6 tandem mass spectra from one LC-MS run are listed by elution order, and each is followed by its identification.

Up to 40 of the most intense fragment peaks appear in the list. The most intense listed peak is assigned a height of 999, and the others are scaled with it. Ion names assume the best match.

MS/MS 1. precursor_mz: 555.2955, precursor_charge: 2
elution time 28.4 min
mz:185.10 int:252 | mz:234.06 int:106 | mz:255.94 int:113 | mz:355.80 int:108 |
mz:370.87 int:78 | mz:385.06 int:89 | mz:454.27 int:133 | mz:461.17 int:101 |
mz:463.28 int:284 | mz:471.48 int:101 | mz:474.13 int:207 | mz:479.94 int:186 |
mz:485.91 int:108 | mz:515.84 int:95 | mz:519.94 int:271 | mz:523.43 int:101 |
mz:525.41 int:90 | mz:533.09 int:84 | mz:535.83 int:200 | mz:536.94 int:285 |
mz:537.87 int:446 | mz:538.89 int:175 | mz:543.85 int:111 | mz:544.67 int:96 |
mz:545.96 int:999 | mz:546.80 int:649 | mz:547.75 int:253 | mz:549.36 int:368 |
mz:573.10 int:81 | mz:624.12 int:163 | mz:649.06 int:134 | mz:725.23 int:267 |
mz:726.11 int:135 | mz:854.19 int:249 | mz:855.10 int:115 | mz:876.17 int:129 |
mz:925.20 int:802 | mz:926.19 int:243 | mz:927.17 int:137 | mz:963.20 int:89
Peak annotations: 234.06 -> y2 +SK; 461.17 -> y4 +QV; 624.12 -> y5 +Y; 725.23 -> y6 +T; 854.19 -> y7 +E; 925.20 -> y8 +A; 463.28 -> y8++; 185.10 -> b2 +AL; 255.94 -> b3 +A; 385.06 -> b4 +E; 485.91 -> b5 +T; 649.06 -> b6 +Y; 876.17 -> b8 +QV; 963.20 -> b9 +S; 545.96 -> parent-H2O++; 726.11 -> y6 isotope; 855.10 -> y7 isotope; 926.19 -> y8 isotope
Rank 1: ALAETYQVSK, very high
Theoretical neutral mass: 1108.5764 Da
Precursor error: +0.0 ppm
Share of listed intensity explained: 51%
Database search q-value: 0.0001
Neutral mass: 1108.576 Da
Residues the ladder does not order: A1-L2, Q7-V8

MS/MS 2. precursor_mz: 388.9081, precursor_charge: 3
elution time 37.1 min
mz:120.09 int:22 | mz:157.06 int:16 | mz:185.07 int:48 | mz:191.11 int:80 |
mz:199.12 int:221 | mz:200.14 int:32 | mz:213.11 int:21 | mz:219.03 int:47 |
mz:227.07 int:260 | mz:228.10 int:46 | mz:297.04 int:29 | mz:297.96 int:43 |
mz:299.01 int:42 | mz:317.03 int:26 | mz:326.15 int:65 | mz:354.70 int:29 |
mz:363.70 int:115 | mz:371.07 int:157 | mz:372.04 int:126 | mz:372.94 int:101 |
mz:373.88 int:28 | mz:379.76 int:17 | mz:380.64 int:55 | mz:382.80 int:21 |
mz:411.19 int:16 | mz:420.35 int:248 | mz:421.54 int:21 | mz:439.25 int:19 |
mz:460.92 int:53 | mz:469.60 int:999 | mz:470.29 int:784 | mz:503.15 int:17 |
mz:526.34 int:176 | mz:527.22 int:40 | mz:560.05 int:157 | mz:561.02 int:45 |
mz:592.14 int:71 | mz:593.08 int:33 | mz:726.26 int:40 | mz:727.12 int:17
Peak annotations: 317.03 -> y3 +LGK; 726.26 -> y8; 363.70 -> y8++; 420.35 -> y9++ +I; 469.60 -> y10++ +V; 526.34 -> y11++ +L; 227.07 -> b2 +IL; 326.15 -> b3 +V; 439.25 -> b4 +I; 199.12 -> a2; 727.12 -> y8 isotope
Rank 1: ILVIGGTGHLGK, very high
Theoretical neutral mass: 1163.7026 Da
Precursor error: -0.1 ppm
Share of listed intensity explained: 50%
Neutral mass: 1163.702 Da
Residues the ladder does not order: G5-H9, L10-K12

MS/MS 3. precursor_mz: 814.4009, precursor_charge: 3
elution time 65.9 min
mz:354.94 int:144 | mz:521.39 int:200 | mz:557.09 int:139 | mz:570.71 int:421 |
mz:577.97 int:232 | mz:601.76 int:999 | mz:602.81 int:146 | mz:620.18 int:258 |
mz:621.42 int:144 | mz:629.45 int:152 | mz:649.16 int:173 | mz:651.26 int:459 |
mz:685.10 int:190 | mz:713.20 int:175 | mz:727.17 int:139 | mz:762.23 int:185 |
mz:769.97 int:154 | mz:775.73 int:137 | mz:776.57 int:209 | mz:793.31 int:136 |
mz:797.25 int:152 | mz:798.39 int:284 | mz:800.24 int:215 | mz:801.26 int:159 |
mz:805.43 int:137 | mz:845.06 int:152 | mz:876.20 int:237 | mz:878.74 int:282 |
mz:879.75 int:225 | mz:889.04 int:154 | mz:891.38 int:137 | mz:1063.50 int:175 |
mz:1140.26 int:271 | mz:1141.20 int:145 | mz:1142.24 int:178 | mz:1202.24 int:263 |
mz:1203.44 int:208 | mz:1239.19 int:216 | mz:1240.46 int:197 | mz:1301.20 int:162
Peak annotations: 577.97 -> y5; 649.16 -> y6 +A; 762.23 -> y7 +I; 1202.24 -> y11; 601.76 -> y11++; 651.26 -> y12++ +V; 878.74 -> y16++; 685.10 -> b6; 845.06 -> b7 +C(+57.02); 1140.26 -> b10 +PVV; 570.71 -> b10++; 1239.19 -> b11 +V; 620.18 -> b11++; 1141.20 -> b10 isotope; 1203.44 -> y11 isotope
Rank 1: NIDDQVC(+57.02)PVVVPDDIIASQSEK, high
Theoretical neutral mass: 2440.1792 Da
Precursor error: +0.7 ppm
Share of listed intensity explained: 51%
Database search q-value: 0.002
Neutral mass: 2440.181 Da
Residues the ladder does not order: N1-V6, P8-V10, P12-I15, S18-K22

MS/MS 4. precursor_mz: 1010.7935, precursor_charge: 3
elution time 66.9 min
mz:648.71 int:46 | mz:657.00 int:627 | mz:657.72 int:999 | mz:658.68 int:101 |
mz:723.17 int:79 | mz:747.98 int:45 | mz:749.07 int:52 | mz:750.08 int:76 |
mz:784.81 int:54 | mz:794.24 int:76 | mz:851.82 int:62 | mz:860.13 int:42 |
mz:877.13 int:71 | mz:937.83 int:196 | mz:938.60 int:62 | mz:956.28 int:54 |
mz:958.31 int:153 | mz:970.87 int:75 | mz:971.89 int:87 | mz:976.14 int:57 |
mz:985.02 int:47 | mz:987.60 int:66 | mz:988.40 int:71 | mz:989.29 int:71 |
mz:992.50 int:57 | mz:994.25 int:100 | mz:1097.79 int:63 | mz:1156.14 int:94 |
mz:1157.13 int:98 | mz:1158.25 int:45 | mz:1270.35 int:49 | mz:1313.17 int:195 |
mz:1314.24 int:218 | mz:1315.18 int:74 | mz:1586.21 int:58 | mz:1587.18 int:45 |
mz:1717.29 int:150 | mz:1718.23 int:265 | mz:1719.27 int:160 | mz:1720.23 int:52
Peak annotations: 747.98 -> y7; 877.13 -> y8 +E; 1313.17 -> y12; 657.72 -> y12++; 851.82 -> y15++ +EEM; 937.83 -> y17++ +GD; 1156.14 -> b11; 1586.21 -> b15; 1717.29 -> b16 +M; 860.13 -> y8-NH3; 1587.18 -> b15 isotope
Rank 1: LGLGIDEEETVGDEEMPPLEEGQAEESK, high
Theoretical neutral mass: 3029.3547 Da
Precursor error: +1.3 ppm
Share of listed intensity explained: 39%
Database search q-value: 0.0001
Neutral mass: 3029.359 Da
Residues the ladder does not order: L1-V11, G12-D13, P17-E20, G22-K28

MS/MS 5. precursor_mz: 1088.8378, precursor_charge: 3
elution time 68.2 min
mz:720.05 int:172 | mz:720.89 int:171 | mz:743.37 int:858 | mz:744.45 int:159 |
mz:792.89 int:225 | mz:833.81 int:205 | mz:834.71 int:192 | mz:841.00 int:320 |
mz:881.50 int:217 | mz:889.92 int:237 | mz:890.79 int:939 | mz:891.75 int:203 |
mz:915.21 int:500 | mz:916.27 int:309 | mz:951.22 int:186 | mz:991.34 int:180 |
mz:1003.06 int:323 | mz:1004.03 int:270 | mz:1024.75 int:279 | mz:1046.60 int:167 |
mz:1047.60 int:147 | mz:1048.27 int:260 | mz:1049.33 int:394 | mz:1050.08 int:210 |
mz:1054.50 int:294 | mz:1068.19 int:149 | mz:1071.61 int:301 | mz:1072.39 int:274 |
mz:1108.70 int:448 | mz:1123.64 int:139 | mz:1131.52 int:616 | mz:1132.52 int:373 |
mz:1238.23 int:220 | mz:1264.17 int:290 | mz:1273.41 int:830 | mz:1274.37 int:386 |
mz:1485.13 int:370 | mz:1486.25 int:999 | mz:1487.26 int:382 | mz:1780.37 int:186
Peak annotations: 720.05 -> y7; 743.37 -> y14++; 792.89 -> y15++ +V; 951.22 -> y18++ +MNA; 1108.70 -> y21++ +PAF; 1049.33 -> b9; 841.00 -> b15++; 890.79 -> b16++ +V; 1273.41 -> b23++; 1486.25 -> b27++; 991.34 -> b27+++; 1264.17 -> b23-H2O++; 881.50 -> b16-H2O++ or b24+++; 1003.06 -> y10 or b18++; 1024.75 -> y19++ or b28+++; 1131.52 -> b20++ or y11
Rank 1: RLDDAYSDIPAFMNAVPEKQPDAPDDVTSS, high
Theoretical neutral mass: 3263.4929 Da
Precursor error: -0.4 ppm
Share of listed intensity explained: 54%
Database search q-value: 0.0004
Neutral mass: 3263.492 Da
Residues the ladder does not order: R1-I9, P10-F12, M13-A15, P17-A23, P24-V27, T28-S30

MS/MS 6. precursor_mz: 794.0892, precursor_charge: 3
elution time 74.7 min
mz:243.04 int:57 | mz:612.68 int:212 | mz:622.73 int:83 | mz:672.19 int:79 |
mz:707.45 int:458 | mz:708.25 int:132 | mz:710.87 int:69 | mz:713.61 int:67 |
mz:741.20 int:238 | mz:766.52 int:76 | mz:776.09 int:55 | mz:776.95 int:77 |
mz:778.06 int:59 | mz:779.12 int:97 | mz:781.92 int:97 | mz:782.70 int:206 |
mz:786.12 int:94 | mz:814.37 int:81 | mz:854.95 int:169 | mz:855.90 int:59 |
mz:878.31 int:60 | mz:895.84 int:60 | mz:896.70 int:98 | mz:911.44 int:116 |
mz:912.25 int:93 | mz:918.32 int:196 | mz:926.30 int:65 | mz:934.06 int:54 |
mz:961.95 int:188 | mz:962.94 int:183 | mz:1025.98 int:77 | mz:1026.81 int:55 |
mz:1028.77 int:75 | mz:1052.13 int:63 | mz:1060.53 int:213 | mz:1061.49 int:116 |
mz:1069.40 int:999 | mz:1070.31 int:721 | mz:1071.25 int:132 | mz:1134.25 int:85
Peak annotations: 766.52 -> y6; 854.95 -> y15++; 911.44 -> y16++ +L; 961.95 -> y17++ +T; 1025.98 -> y18++ +Q; 1069.40 -> y19++ +S; 713.61 -> y19+++; 1134.25 -> y20++ +E; 243.04 -> b2 +LE; 672.19 -> b6; 781.92 -> y14-NH3++ or y14-H2O++; 1060.53 -> b19++ or y19-H2O++
Rank 1: LESQTLESLLVSGEKDYIIDK, high
Theoretical neutral mass: 2379.2421 Da
Precursor error: +1.5 ppm
Share of listed intensity explained: 36%
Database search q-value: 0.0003
Neutral mass: 2379.246 Da
Residues the ladder does not order: E7-K15, D16-K21

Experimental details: Untargeted LC-MS runs of samples labelled Opuntia (prickly pear cactus), in two groups coded E and EndoR that were acquired on different occasions. Enzymatic digestion was performed using trypsin. Fragmentation by CID. Low-resolution MS/MS; allow 0.5 m/z on fragment masses.